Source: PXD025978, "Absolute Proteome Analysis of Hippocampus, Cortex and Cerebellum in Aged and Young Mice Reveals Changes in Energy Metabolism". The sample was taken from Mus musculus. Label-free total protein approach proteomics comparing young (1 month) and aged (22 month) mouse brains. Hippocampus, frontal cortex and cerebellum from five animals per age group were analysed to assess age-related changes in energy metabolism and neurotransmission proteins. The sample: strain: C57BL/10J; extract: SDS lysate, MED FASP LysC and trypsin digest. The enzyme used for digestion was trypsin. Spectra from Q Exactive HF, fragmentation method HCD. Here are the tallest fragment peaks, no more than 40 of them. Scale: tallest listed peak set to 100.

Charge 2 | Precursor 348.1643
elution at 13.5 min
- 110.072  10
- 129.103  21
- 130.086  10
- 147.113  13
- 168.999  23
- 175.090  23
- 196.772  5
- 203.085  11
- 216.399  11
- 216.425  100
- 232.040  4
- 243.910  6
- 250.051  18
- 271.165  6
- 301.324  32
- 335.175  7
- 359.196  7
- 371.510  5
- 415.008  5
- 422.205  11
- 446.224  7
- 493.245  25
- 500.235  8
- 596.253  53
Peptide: VCASGMK [0.99]
Monoisotopic mass: 694.3142 Da
Precursor error: -0.2 ppm
Matched intensity: 41%
Backbone bonds with an ion: 5 of 6
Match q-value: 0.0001
Observed mass: 694.314 Da
Residues the ladder does not order: G5-M6
Matched peaks:
- 129.103: y1-18
- 130.086: y1-17
- 147.113: y1
- 175.090: a2
- 203.085: b2
- 335.175: y3
- 422.205: y4
- 493.245: y5
- 596.253: y6